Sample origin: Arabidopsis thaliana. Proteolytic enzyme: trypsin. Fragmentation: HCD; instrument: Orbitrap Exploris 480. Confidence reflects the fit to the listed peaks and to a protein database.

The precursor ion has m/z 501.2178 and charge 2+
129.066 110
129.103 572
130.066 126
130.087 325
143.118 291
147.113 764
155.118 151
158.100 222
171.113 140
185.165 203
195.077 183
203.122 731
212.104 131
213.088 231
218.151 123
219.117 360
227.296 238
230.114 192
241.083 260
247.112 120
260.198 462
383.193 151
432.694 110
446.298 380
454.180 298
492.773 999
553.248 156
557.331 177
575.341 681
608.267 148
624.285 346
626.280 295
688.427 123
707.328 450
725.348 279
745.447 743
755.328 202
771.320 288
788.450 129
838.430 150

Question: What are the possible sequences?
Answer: M(ox)VMAVSC(mmts)AK
Posterior probability: 95%

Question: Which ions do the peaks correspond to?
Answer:
129.10 → y1-H2O+
130.09 → y1-NH3+
147.11 → y1+
218.15 → y2+
219.12 → a2+
247.11 → b2+
454.18 → y4+
553.25 → y5+
624.29 → y6+
755.33 → y7+

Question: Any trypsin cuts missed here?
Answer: No missed sites.